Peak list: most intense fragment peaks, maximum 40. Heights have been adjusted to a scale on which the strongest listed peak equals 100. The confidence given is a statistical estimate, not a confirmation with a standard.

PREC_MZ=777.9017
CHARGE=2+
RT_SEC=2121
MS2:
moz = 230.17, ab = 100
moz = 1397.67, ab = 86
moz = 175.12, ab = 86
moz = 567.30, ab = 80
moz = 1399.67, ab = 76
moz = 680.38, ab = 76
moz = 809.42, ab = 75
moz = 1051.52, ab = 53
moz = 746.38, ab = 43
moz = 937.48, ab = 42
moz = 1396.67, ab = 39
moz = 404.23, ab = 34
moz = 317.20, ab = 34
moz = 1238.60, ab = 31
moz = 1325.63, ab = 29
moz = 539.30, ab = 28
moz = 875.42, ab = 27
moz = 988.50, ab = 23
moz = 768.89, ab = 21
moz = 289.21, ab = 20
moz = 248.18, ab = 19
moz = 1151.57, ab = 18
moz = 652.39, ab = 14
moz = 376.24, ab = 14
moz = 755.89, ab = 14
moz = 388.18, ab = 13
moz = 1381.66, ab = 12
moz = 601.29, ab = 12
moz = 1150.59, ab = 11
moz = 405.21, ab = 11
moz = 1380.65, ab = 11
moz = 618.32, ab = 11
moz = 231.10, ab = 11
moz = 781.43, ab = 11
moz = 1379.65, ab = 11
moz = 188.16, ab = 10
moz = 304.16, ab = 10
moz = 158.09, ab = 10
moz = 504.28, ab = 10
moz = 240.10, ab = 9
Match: [+229.1629]-SSYIEQNVTER
P(correct): 99%
Formula: C63[13C]4H108N17[15N]O24
Calculated monoisotopic mass: 1553.7888 Da
Species: Drosophila melanogaster
Precursor neutral mass: 1553.789 Da
Residues the ladder does not order: none
Fragment ions: 230.17 is cleaved tag | 175.12 is y1 | 567.30 is b3 | 680.38 is b4 | 809.42 is b5 | 1051.52 is b7 | 746.38 is y6 | 937.48 is b6 | 404.23 is b2 | 317.20 is b1 | 1238.60 is y10 | 539.30 is a3 | 875.42 is y7 | 988.50 is y8 | 768.89 is parent-H2O++ | 289.21 is a1 | 1151.57 is y9 | 652.39 is a4 | 376.24 is a2 | 388.18 is y3-NH3 | 601.29 is y5-NH3 | 1150.59 is b8 | 405.21 is y3 | 618.32 is y5 | 231.10 is TE internal | 781.43 is a5 | 304.16 is y2 | 158.09 is y1-NH3 | 504.28 is y4

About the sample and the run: Sample organism: Drosophila melanogaster. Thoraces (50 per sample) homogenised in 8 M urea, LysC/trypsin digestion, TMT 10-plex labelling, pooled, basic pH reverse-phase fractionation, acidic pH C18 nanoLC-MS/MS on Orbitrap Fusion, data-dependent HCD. Experimental condition: run type: fraction series; strain: w1118; material: thorax (skeletal muscle), male; mixed conditions: age 1 week and 8 weeks; fraction: 6. Protein cleavage by trypsin. Spectra were acquired by HCD fragmentation; the instrument was Orbitrap Fusion.